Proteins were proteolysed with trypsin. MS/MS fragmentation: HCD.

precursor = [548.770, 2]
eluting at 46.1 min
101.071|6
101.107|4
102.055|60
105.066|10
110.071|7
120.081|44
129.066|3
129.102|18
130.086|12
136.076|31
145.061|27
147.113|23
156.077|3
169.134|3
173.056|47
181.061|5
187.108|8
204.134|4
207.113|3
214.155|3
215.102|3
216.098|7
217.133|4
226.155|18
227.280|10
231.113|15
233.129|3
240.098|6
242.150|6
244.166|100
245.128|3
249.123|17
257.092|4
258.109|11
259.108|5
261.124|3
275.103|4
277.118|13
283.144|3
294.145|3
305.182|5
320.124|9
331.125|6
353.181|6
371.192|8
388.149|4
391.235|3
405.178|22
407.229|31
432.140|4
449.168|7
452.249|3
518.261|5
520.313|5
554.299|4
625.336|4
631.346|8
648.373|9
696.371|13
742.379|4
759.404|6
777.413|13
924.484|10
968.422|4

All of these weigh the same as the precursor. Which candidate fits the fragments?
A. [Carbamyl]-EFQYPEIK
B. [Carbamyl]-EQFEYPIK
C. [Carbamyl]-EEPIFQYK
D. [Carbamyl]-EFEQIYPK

It's D: [Carbamyl]-EFEQIYPK.

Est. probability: 0.90
Matched peaks: 101.071 immonium Q; 101.107 immonium K; 102.055 immonium E; 120.081 immonium F; 129.102 y1-H2O; 130.086 y1-NH3; 136.076 immonium Y; 145.061 a1; 147.113 y1; 173.056 b1; 214.155 QI-CO internal; 226.155 y2-H2O; 233.129 YP-CO internal; 240.098 EQ-H2O internal; 242.150 QI internal; 244.166 y2; 249.123 FE-CO internal; 258.109 EQ internal; 259.108 FE-H2O internal; 261.124 YP internal; 277.118 FE internal; 320.124 b2; 353.181 EQI-H2O internal; 371.192 EQI internal; 405.178 FEQ internal; 407.229 y3; 449.168 b3; 518.261 FEQI internal; 520.313 y4; 631.346 y5-NH3; 648.373 y5; 759.404 y6-H2O; 777.413 y6; 924.484 y7